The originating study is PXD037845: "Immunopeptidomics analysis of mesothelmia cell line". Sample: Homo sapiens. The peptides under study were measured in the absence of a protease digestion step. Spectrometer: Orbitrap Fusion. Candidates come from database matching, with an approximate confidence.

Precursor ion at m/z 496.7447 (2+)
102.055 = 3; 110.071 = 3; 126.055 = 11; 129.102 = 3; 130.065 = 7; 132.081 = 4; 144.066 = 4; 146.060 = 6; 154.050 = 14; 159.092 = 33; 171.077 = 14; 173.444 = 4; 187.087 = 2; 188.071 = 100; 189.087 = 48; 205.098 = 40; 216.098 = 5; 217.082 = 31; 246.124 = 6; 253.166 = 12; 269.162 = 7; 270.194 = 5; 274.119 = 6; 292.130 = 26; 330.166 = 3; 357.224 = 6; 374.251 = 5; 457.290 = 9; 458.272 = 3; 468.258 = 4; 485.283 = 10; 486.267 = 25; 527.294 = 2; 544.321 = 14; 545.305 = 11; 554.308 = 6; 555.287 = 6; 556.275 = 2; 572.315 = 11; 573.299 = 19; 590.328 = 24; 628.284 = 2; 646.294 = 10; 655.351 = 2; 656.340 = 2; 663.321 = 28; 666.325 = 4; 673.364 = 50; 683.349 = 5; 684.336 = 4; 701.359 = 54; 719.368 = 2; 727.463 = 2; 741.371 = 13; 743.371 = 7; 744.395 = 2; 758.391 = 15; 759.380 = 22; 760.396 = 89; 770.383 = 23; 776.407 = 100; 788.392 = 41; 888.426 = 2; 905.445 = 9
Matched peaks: 205.098: y1, 292.130: y2, 663.321: y5, 776.407: y6, 905.445: y7, 217.082: b2, 330.166: b3, 486.267: b4, 573.299: b5, 701.359: b6, 788.392: b7, 187.087: y1-H2O, 274.119: y2-H2O, 646.294: y5-NH3, 758.391: y6-H2O, 759.380: y6-NH3, 888.426: y7-NH3, 468.258: b4-H2O, 555.287: b5-H2O, 556.275: b5-NH3, 683.349: b6-H2O, 684.336: b6-NH3, 770.383: b7-H2O, 189.087: a2, 458.272: a4, 545.305: a5, 673.364: a6, 760.396: a7, 216.098: int. SQ, 270.194: int. LR, 357.224: int. LRS, 485.283: int. LRSQ, 102.055: E immonium, 159.092: W immonium
Sequence: SELRSQSW 0.99
Chemical formula: C42H65N13O15
Calculated mass: 991.4723 Da
Mass error: +2.6 ppm
Explained intensity: 71%
Bond coverage: 7 of 7
Protein match: KRR1 small subunit processome component homolog (KRR1, Q13601)
Protein positions: 232-239
Observed mass: 991.475 Da